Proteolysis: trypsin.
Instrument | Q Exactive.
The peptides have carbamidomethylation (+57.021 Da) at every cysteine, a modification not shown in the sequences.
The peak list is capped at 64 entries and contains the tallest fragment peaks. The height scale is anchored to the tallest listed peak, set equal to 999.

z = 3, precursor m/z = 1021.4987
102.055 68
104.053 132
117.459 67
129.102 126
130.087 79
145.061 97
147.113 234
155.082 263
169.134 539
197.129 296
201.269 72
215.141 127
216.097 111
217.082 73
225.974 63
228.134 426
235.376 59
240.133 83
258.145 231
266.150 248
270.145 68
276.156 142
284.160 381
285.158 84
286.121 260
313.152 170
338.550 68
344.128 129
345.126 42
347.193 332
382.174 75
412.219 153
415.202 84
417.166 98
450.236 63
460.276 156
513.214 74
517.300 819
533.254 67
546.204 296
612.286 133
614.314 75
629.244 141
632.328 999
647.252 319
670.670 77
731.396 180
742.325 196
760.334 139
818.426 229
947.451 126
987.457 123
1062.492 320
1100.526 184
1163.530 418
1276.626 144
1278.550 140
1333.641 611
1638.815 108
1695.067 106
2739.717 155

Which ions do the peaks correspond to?
y1 +K	147.113
y2 +E	276.156
y3 +A	347.193
y4 +L	460.276
y5 +G	517.300
y6 +N[+0.9840]	632.328
y7 +V	731.396
y8 +S	818.426
y9 +E	947.451
y10 +D	1062.492
y11 +T	1163.530
y12 +L	1276.626
y13 +G	1333.641
b2 +SG	145.061
b3 +A	216.097
b4 +P	313.152
b5 +V	412.219
y1-H2O	129.102
y1-NH3	130.087
y2-H2O	258.145
y6-H2O	614.314
b7-H2O	612.286
a4	285.158
PG internal	155.082
PV-CO internal	169.134
PV internal	197.129
TI internal	215.141
TD internal	217.082
LN internal	228.134
PVS-H2O internal	266.150
PVS internal	284.160
MPG internal	286.121
PVSM internal	415.202
PGMME internal	546.204
PGMMET internal	647.252
immonium E	102.055
immonium M	104.053

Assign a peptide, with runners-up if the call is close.
SGAPVSMPGMMETILNLGLTDESVN[+0.9840]GLAEK
Chance of being right: 99%
Not ruled out: -

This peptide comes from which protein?
Pyruvate, phosphate dikinase (ppdK, A0A0B7GVS2, Treponema phagedenis), residues 99 to 128.

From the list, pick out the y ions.
y1, y2, y3, y4, y5, y6, y7, y8, y9, y10, y11, y12 and y13.

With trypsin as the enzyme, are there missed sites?
It has none.

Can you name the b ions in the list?
b2, b3, b4 and b5.